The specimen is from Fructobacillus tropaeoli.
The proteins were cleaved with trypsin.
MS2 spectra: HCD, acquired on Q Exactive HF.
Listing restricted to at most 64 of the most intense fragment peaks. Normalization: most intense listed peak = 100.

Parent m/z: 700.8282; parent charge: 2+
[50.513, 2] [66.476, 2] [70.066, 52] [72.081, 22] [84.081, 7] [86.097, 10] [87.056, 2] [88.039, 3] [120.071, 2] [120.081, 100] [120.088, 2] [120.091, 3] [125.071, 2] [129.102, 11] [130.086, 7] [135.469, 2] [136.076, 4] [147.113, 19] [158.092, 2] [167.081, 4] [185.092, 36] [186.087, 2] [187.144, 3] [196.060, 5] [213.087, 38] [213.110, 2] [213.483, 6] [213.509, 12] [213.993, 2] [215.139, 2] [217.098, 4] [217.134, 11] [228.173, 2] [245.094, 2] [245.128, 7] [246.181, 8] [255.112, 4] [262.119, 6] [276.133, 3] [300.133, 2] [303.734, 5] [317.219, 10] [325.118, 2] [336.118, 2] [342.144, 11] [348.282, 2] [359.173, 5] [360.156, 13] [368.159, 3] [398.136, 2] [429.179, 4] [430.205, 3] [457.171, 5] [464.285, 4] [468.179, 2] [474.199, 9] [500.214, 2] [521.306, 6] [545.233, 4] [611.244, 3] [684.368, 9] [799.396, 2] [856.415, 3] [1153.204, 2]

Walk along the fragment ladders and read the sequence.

Since the precursor at m/z 700.8282 has charge 2+, its neutral mass is 1399.642 Da.

We read the y series from the C-terminus, starting from water plus a proton (19.018):
y1 147.113: +128.095 = K
y2 246.181: +99.068 = V
y3 317.219: +71.038 = A
y4 464.285: +147.066 = F
y5 521.306: +57.021 = G
y6 684.368: +163.062 = Y
y7 799.396: +115.028 = D
y8 856.415: +57.019 = G
Remainder from the last y ion to MH+: 544.23 = a gap of unknown composition

Reading from the N-terminal end, the b series starts at a proton (1.007):
b2 213.087: +212.080 = maybe D + P; order not shown
b3 360.156: +147.069 = F
b4 474.199: +114.043 = N
b5 545.233: +71.034 = A

So far the sequence reads [gap 212.080]FNAGDYGFAVK, with masses in place of the unread parts.

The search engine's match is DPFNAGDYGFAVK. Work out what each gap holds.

212.080 Da is DP, whose residues add up to 212.080.
Whole peptide: calculated 1399.641 Da, measured 1399.642.

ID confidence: 0.99
Interpreted peaks: 70.066 -> P immonium, 72.081 -> V immonium, 84.081 -> K-NH3 immonium, 87.056 -> N immonium, 88.039 -> a1, 120.081 -> F immonium, 129.102 -> y1-H2O, 130.086 -> y1-NH3, 136.076 -> Y immonium, 147.113 -> y1, 158.092 -> internal NA-CO, 185.092 -> a2, 186.087 -> internal NA, 213.087 -> b2, 217.134 -> internal PF-CO, 245.128 -> internal PF, 246.181 -> y2, 262.119 -> internal FN, 276.133 -> internal GFA, 317.219 -> y3, 336.118 -> internal GDY, 342.144 -> b3-H2O, 359.173 -> internal PFN, 360.156 -> b3, 368.159 -> internal YGF, 430.205 -> internal PFNA, 457.171 -> b4-NH3, 464.285 -> y4, 474.199 -> b4, 521.306 -> y5, 545.233 -> b5, 684.368 -> y6, 799.396 -> y7, 856.415 -> y8